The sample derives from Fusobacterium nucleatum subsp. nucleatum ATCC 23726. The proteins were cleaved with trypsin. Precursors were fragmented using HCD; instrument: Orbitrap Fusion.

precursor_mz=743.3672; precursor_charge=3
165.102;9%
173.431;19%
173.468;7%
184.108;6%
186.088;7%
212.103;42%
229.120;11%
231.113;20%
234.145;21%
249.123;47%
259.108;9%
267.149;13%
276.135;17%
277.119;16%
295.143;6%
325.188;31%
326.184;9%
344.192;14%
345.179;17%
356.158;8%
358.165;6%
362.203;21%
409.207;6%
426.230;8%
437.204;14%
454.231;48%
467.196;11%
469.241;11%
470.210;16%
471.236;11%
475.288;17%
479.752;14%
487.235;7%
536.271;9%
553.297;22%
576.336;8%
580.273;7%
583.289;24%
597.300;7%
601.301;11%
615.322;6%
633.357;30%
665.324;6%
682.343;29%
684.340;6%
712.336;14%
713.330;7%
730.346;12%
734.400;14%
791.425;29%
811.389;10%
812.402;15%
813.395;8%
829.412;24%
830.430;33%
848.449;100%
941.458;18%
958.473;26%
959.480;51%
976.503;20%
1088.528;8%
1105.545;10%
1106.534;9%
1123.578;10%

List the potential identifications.
EFPNLEVEFFQGGTGTLQSK
ID confidence: 0.99

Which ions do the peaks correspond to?
234.145 -> y2 | 362.203 -> y3 | 475.288 -> y4 | 576.336 -> y5 | 633.357 -> y6 | 734.400 -> y7 | 791.425 -> y8 | 848.449 -> y9 | 976.503 -> y10 | 1123.578 -> y11 | 277.119 -> b2 | 601.301 -> b5 | 730.346 -> b6 | 829.412 -> b7 | 344.192 -> y3-H2O | 345.179 -> y3-NH3 | 830.430 -> y9-H2O | 959.480 -> y10-NH3 | 479.752 -> y10-H2O^2+ | 259.108 -> b2-H2O | 356.158 -> b3-H2O | 470.210 -> b4-H2O | 583.289 -> b5-H2O | 712.336 -> b6-H2O | 811.389 -> b7-H2O | 249.123 -> a2 | 184.108 -> PN-CO internal | 186.088 -> QG internal | 212.103 -> PN internal | 229.120 -> EV internal | 267.149 -> FF-CO internal | 276.135 -> FQ internal | 295.143 -> FF internal | 325.188 -> PNL internal | 454.231 -> PNLE internal | 553.297 -> PNLEV internal | 682.343 -> PNLEVE internal

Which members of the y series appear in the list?
y2, y3, y4, y5, y6, y7, y8, y9, y10 and y11.